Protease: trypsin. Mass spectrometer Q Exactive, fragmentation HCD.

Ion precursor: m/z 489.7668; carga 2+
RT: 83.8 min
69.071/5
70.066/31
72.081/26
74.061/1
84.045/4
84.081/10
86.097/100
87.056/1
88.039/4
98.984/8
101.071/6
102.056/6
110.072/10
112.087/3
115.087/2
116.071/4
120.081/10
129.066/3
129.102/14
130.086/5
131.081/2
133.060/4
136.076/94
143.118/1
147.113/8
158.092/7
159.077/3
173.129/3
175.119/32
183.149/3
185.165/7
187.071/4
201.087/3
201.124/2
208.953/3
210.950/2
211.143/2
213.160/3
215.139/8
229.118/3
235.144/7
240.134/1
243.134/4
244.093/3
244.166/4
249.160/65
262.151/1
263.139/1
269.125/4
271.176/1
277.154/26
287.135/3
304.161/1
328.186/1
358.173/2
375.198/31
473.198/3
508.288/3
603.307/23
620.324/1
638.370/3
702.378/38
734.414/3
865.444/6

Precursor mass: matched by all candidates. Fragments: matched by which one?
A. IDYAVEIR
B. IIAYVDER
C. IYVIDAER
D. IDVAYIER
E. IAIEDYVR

It's C: IYVIDAER. Compare the matched b and y ions: 3 for A, 3 for B, 7 for C, 5 for D and 2 for E.

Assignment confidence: firm
Identified fragments: y1 +R = 175.119, y2 +E = 304.161, y3 +A = 375.198, y5 +ID = 603.307, y6 +V = 702.378, y7 +Y = 865.444, b2 +IY = 277.154, y1-NH3 = 158.092, y2-NH3 = 287.135, y3-NH3 = 358.173, y4-NH3 = 473.198, a2 = 249.160, int DA-CO = 159.077, int VI-CO = 185.165, int DA = 187.071, int AE = 201.087, int ID-CO = 201.124, int VI = 213.160, int ID = 229.118, int YV-CO = 235.144, int YV = 263.139, int VID = 328.186, immonium V = 72.081, immonium E-H2O = 84.045, immonium L/I = 86.097, immonium D = 88.039, immonium E = 102.056, immonium R-NH3 = 112.087, immonium Y = 136.076